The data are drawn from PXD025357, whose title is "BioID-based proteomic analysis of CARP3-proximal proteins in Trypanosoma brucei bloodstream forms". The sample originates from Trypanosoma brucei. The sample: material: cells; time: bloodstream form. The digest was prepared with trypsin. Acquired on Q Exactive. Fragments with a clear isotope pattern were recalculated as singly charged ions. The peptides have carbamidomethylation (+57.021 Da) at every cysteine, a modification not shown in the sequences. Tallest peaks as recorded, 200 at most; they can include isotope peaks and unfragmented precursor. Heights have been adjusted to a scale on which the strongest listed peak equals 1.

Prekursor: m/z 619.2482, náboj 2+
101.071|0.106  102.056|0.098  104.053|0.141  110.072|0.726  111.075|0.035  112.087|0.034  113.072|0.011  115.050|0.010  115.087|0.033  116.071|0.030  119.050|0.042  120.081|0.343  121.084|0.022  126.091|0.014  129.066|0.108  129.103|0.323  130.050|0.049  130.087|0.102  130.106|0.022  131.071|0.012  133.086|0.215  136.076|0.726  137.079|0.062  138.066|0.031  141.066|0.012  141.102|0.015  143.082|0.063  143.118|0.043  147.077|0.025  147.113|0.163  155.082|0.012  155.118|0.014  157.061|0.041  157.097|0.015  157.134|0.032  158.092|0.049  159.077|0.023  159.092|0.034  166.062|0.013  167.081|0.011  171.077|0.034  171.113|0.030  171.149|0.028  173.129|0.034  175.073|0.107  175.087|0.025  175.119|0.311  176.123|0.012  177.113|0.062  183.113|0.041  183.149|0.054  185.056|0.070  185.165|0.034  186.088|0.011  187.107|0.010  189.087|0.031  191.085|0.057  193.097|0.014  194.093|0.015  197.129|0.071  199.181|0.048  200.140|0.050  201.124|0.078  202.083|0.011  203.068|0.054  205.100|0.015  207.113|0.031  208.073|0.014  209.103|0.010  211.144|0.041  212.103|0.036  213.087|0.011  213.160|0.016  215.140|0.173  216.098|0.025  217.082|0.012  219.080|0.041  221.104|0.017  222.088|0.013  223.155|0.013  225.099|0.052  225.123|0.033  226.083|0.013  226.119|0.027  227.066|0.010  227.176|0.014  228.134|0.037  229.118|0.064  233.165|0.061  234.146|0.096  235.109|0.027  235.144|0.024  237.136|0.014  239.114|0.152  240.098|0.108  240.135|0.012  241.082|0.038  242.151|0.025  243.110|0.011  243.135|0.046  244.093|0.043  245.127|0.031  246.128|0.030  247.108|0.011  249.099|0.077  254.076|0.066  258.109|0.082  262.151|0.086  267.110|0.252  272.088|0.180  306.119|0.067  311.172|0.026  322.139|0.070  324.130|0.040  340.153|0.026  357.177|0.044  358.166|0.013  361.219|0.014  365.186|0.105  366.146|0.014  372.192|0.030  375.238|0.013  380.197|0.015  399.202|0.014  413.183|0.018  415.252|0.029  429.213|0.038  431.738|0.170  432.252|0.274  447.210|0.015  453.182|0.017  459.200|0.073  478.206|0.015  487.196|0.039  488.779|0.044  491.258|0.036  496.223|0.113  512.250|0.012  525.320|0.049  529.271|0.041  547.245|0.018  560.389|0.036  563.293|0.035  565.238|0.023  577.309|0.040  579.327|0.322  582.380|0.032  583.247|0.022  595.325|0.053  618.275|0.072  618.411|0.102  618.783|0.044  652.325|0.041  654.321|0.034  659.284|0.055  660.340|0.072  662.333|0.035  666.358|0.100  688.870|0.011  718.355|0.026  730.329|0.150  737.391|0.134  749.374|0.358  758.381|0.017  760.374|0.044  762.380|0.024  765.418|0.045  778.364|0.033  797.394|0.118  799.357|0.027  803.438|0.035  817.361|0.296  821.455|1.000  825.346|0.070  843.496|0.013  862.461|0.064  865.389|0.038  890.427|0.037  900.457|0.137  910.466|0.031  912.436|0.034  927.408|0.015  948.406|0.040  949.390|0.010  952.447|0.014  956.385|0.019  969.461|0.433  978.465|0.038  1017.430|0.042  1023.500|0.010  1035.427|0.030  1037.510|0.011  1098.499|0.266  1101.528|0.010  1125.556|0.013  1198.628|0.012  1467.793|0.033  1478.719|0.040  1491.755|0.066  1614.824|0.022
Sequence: DSSMSAYMMSK
Assignment confidence: confident, 99%
Other possibilities: none close
Calculated mass: 1236.4825 Da
Share of listed intensity explained: 22%
Cleavages seen: 9 of 10
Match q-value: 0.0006
Ion assignments: 136.08 is imm(Y); 129.10 is y_1-H2O; 817.36 is y_7; 272.09 is b_3-H2O; 147.11 is y_1; 730.33 is y_6; 104.05 is imm(M); 496.22 is y_4; 175.07 is a_2; 365.19 is y_3; 130.09 is y_1-NH3; 234.15 is y_2; 185.06 is b_2-H2O; 322.14 is int. SAY; 137.08 is imm(Y) M+1; 659.28 is y_5; 203.07 is b_2; 1017.43 is y_9-H2O; 948.41 is y_8; 1035.43 is y_9; 799.36 is y_7-H2O; 130.11 is y_1-H2O M+1; 453.18 is int. MSAY; 366.15 is int. AYM